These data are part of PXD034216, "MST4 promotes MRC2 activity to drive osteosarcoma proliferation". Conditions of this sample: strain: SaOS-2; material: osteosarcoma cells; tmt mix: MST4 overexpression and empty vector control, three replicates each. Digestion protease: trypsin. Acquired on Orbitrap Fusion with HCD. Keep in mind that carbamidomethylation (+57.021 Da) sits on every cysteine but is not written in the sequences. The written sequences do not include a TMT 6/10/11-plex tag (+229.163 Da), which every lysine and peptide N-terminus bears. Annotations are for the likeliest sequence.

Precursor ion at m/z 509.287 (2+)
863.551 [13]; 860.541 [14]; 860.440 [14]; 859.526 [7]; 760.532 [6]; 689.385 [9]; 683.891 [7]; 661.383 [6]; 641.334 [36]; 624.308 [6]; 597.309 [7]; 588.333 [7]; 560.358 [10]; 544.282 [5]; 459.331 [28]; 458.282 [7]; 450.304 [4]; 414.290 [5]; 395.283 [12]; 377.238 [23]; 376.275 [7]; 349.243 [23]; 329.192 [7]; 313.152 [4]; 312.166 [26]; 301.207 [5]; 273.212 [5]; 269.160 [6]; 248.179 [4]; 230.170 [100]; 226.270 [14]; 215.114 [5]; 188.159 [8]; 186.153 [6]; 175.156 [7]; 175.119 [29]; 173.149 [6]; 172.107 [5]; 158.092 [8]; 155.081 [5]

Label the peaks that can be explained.
cleaved tag = 230.170, y7 = 641.334, y1 = 175.119, y3-NH3 = 312.166, a1 = 349.243, b1 = 377.238, b5 = 689.385, y1-NH3 = 158.092, b4 = 588.333, y3 = 329.192, y7-NH3 = 624.308, a5 = 661.383, y6 = 544.282, y2-NH3 = 215.114, int PGGT = 313.152

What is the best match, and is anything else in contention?
FPGGTPGR
Certainty: 0.99

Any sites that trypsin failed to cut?
None.

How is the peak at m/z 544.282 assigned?
m/z 544.282 represents y6, namely the last 6 residues (GGTPGR), charge 1+.